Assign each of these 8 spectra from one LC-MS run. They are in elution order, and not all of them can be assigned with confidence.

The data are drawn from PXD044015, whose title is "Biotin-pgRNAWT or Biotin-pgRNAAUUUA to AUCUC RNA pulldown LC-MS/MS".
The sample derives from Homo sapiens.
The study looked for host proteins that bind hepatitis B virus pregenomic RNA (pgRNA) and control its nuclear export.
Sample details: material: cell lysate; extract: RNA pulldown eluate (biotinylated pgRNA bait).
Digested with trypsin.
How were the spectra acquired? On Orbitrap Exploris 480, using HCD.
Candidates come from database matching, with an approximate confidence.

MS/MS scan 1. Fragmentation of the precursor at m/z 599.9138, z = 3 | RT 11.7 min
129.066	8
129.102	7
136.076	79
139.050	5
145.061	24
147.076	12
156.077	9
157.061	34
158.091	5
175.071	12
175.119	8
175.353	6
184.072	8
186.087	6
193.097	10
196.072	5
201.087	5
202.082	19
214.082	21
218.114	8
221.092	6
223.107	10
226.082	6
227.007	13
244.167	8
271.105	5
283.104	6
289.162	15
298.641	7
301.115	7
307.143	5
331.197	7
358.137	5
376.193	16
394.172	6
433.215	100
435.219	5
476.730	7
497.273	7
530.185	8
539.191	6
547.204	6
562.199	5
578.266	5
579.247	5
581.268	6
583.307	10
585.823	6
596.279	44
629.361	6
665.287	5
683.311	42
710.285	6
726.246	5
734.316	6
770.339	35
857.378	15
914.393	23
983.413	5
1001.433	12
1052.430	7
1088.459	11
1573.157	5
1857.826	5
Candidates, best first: {"[+57.0215]-GSSSGGGYSSGSSSYGSGGR": "60%"}
Assigned peaks:
Imm-Y: 136.076
int(SG): 145.061
int(SS-CO): 147.076
int(SS-H2O): 157.061
y1-NH3: 158.091
int(SS): 175.071
y1: 175.119
b2-H2O: 184.072
int(GY-CO): 193.097
b2: 202.082
int(GY): 221.092
b3-H2O: 271.105
y3: 289.162
y6(2+): 298.641
b4-H2O: 358.137
y4: 376.193
y5: 433.215
b7: 547.204
y6-H2O: 578.266
y6-NH3: 579.247
y6: 596.279
y7: 683.311
y8: 770.339
y9: 857.378
y10: 914.393
y11-H2O: 983.413
y11: 1001.433
y12: 1088.459

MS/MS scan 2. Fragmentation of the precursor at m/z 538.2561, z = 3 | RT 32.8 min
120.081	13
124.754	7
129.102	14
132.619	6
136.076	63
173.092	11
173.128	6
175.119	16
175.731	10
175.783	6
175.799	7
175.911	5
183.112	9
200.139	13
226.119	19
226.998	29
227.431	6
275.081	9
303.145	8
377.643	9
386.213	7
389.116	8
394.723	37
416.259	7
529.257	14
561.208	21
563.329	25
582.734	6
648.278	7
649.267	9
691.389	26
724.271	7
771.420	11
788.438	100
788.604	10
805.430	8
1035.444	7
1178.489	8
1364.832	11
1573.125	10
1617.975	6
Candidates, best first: {"ATC[+57.0215]NNYTPQFQLR": "99%"}
Mods: carbamidomethylation on C3
Bonds covered: 8 of 12
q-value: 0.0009
Protein: Keratinocyte proline-rich protein (KPRP, Q5T749)
Residues: 199-211
Assigned peaks:
Imm-F: 120.081
Imm-Y: 136.076
b2: 173.092
y1: 175.119
int(PQ): 226.119
int(C[+57.0215]N): 275.081
y6-NH3(2+): 386.213
y6(2+): 394.723
y3: 416.259
b5: 561.208
y4: 563.329
y5: 691.389
b6: 724.271
y6-NH3: 771.420
y6: 788.438

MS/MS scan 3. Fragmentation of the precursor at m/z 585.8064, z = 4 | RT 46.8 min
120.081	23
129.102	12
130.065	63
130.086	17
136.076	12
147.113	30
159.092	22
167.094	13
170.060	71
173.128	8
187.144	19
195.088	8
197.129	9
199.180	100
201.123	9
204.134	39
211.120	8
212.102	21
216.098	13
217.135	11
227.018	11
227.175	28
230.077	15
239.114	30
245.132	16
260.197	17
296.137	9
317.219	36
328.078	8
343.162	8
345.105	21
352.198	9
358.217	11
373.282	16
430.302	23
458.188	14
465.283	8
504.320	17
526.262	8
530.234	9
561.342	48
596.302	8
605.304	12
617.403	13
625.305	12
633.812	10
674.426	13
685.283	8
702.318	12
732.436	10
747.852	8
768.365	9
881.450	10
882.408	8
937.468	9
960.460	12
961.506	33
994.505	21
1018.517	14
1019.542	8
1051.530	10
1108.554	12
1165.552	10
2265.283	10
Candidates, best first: {"IITHPNFNGNTLD[+57.0215]NDIMLIK": "30%", "IITH[+57.0215]PNFNGNTLDNDIMLIK": "15%"}
Assigned peaks for the leading candidate:
Imm-F: 120.081
y1-H2O: 129.102
y1-NH3: 130.086
y1: 147.113
y3(2+): 187.144
a2: 199.180
b2: 227.175
y2: 260.197
int(NDI): 343.162
int(ITH): 352.198
int(IML): 358.217
y3: 373.282
b4: 465.283
y4: 504.320
int(PNFNG): 530.234
b11-H2O(2+): 596.302
b11(2+): 605.304
y5: 617.403
y6: 732.436
b9: 994.505
y8: 1018.517
b10: 1108.554

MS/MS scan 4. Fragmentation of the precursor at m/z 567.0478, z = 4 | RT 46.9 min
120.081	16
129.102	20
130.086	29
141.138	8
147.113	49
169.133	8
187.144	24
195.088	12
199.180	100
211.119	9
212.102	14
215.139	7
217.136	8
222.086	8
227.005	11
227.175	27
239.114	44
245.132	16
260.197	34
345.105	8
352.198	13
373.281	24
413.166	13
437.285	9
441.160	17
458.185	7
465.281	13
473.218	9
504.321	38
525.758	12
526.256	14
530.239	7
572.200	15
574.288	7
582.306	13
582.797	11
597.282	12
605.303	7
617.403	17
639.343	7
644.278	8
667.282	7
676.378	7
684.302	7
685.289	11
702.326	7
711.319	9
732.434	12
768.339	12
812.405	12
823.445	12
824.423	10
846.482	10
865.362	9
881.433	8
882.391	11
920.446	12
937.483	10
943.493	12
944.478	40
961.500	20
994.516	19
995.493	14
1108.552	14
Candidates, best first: {"IITHPNFNGNT[-18.0106]LDNDIMLIK": "60%", "IITHPNFNGNTLD[-18.0106]NDIMLIK": "20%"}
Protein: Trypsin (P00761)
Residues: 78-97
Assigned peaks for the leading candidate:
Imm-F: 120.081
y1-H2O: 129.102
y1-NH3: 130.086
y1: 147.113
y3(2+): 187.144
a2: 199.180
int(TH-CO): 211.119
int(PN): 212.102
int(IT): 215.139
int(IM-CO): 217.136
b2: 227.175
int(TH): 239.114
int(IM): 245.132
y2: 260.197
int(DND): 345.105
int(ITH): 352.198
y3: 373.281
a4: 437.285
int(LDND): 458.185
b4: 465.281
y4: 504.321
int(PNFNG): 530.239
y5: 617.403
int(PNFNGN): 644.278
b6: 676.378
y6: 732.434
b7: 823.445
y7: 846.482
b16(2+): 881.433
b8: 937.483
y8-H2O: 943.493
y8-NH3: 944.478
y8: 961.500
b9: 994.516
b10: 1108.552

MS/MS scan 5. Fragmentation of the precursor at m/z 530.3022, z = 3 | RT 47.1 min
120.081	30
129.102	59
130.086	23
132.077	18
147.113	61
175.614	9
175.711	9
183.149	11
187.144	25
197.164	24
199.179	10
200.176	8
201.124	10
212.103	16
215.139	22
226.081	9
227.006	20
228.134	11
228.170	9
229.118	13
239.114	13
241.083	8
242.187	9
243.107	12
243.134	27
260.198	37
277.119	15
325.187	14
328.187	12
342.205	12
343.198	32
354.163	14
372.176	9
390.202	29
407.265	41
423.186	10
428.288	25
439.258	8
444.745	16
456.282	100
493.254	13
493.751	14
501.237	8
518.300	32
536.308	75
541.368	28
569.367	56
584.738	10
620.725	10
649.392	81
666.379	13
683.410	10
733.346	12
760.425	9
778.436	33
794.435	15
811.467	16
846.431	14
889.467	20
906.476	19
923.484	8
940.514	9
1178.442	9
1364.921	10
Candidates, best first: {"KVDLLNQEIEFLK": "99%"}
Mods: none
Bonds covered: 11 of 12
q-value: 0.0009
Protein: Keratin, type II cytoskeletal 2 epidermal (KRT2, P35908)
Residues: 302-314
Termini: one end was not made by the enzyme
Assigned peaks:
Imm-F: 120.081
y1-H2O: 129.102
y1-NH3: 130.086
y1: 147.113
a2: 200.176
int(DL-CO): 201.124
int(EI-CO): 215.139
int(LN): 228.134
b2: 228.170
int(DL): 229.118
y2-H2O: 242.187
int(NQ): 243.107
int(EI): 243.134
y2: 260.198
int(EF): 277.119
b3-H2O: 325.187
int(VDL): 328.187
b6(2+): 342.205
b3: 343.198
int(EIE-H2O): 354.163
int(EIE): 372.176
int(IEF): 390.202
y3: 407.265
a4: 428.288
b4-NH3: 439.258
y7-H2O(2+): 444.745
b4: 456.282
y4-H2O: 518.300
y4: 536.308
a5: 541.368
b5: 569.367
y5: 649.392
b6-NH3: 666.379
b6: 683.410
y6-H2O: 760.425
y6: 778.436
b7-NH3: 794.435
b7: 811.467
y7-NH3: 889.467
b8-NH3: 923.484
b8: 940.514

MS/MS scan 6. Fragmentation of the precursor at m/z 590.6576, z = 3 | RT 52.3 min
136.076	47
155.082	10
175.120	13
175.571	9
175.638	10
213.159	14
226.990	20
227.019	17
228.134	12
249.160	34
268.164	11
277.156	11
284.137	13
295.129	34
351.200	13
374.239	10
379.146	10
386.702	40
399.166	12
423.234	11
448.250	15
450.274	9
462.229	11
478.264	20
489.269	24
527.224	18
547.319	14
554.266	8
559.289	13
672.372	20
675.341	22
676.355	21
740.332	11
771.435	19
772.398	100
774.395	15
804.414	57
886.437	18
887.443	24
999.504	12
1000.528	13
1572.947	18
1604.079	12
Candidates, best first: {"LYQGPIVLNPWDQVK": "99%"}
Mods: none
Bonds covered: 10 of 14
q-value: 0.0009
Protein: Alpha-S2-casein (CSN1S2, P02663)
Residues: 114-128
Termini: one end was not made by the enzyme
Assigned peaks:
Imm-Y: 136.076
int(GP): 155.082
int(IV): 213.159
int(LN): 228.134
a2: 249.160
int(GPI): 268.164
b2: 277.156
int(PW): 284.137
y3: 374.239
y6(2+): 386.702
int(PWD): 399.166
b4: 462.229
y4: 489.269
int(PWDQ): 527.224
b5: 559.289
b6: 672.372
y5: 675.341
b7: 771.435
y6: 772.398
y7: 886.437

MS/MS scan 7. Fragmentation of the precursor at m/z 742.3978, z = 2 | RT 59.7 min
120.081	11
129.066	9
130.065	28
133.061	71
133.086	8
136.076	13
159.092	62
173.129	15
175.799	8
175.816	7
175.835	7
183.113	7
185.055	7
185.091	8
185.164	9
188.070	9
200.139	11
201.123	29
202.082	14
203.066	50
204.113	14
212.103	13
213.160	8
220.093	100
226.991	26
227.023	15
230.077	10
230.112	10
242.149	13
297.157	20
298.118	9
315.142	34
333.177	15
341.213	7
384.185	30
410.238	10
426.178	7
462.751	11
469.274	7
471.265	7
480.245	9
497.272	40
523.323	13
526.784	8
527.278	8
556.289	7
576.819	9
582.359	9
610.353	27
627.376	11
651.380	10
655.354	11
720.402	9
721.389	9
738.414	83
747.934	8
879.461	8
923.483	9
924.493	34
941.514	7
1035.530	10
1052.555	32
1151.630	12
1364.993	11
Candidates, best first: {"SPAQILQWQVLSN": "99%"}
Mods: none
Bonds covered: 10 of 12
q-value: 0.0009
Protein: Kappa-casein (CSN3, P02668)
Residues: 90-102
Termini: one end was not made by the enzyme
Assigned peaks:
y1: 133.061
Imm-W: 159.092
int(LS-CO): 173.129
int(LS-H2O): 183.113
b2: 185.091
int(VL-CO): 185.164
int(LS): 201.123
y2-H2O: 202.082
y2-NH3: 203.066
int(VL): 213.160
y2: 220.093
int(QI): 242.149
int(PAQ): 297.157
y3: 333.177
b4: 384.185
int(PAQI): 410.238
a5: 469.274
b5-NH3: 480.245
b5: 497.272
int(PAQIL): 523.323
int(LQWQ): 556.289
a6: 582.359
b6: 610.353
int(PAQILQ): 651.380
b7-H2O: 720.402
b7-NH3: 721.389
b7: 738.414
b8: 924.493
b9-NH3: 1035.530
b9: 1052.555
b10: 1151.630

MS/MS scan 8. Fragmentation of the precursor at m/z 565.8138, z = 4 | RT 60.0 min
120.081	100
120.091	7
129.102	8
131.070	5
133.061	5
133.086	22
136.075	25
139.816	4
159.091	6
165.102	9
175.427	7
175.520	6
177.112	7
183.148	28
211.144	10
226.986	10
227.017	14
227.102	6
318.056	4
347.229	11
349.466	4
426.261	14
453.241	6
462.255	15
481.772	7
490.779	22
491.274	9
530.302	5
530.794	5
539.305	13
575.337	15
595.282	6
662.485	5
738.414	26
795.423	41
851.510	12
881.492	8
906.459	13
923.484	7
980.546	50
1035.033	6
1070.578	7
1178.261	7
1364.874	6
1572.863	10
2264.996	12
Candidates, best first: {"VGTRPINLEPIFQGYIDSLK": "90%"}
Mods: none
Bonds covered: 9 of 19
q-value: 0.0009
Protein: Keratin, type II cytoskeletal 2 epidermal (KRT2, P35908)
Residues: 218-237
Termini: one end was not made by the enzyme
Assigned peaks:
Imm-F: 120.081
a2: 129.102
Imm-Y: 136.075
int(PI-CO): 183.148
int(PI): 211.144
int(EP): 227.102
y3: 347.229
b8(2+): 426.261
y8-H2O(2+): 453.241
y4: 462.255
b9-H2O(2+): 481.772
b9(2+): 490.779
b10-H2O(2+): 530.302
b10-NH3(2+): 530.794
b10(2+): 539.305
y5: 575.337
b7: 738.414
y7: 795.423
b8: 851.510
y8-NH3: 906.459
y8: 923.484
b9: 980.546